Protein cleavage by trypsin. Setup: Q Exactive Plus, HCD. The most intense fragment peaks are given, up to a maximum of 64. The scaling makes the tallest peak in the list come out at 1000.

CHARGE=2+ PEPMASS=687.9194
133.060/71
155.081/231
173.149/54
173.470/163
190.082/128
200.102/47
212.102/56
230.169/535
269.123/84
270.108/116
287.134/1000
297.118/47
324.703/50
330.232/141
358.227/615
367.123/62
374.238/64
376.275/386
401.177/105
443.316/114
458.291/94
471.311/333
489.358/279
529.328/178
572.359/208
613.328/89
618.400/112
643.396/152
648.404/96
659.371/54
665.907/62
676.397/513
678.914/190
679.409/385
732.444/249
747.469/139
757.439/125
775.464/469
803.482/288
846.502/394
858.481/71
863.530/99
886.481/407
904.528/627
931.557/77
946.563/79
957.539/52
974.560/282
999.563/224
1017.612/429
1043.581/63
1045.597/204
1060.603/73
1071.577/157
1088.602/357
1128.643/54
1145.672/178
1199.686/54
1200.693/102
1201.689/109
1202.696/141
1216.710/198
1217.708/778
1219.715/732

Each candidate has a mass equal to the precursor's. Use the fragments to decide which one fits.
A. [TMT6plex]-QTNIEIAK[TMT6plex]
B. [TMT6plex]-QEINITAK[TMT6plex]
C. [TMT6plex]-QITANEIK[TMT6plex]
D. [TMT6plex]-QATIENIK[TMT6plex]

C, sequence [TMT6plex]-QITANEIK[TMT6plex]. Ion types: b and y; matched: 4 for A, 4 for B, 14 for C and 9 for D.

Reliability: very high
Explained peaks:
376.28,y1
489.36,y2
618.40,y3
732.44,y4
803.48,y5
904.53,y6
1017.61,y7
358.23,b1
471.31,b2
572.36,b3
643.40,b4
757.44,b5
886.48,b6
999.56,b7
330.23,a1
443.32,a2
858.48,a6
678.91,parent-H2O²⁺
679.41,parent-NH3²⁺
269.12,internal-TAN-H2O
287.13,internal-TAN
230.17,cleaved tag